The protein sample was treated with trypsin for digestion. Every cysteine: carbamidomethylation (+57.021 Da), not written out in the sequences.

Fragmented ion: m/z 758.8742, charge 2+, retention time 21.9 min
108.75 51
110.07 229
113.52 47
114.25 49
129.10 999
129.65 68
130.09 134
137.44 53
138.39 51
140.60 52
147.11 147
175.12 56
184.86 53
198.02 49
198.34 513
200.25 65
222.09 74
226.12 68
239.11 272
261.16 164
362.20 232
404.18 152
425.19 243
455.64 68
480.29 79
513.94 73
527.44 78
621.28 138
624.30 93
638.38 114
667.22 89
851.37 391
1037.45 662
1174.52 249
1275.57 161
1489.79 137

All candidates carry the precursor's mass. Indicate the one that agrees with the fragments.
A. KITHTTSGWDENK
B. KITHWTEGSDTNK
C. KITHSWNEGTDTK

The answer is B, KITHWTEGSDTNK. Matched ions (b and y): 6 for A, 9 for B and 5 for C.

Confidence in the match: 0.99
Peak labels:
110.07	imm H
129.10	y1-H2O
130.09	y1-NH3
147.11	y1
239.11	internal TH
261.16	y2
362.20	y3
425.19	internal THW
480.29	b4
621.28	y6
851.37	y8
1037.45	y9
1174.52	y10
1275.57	y11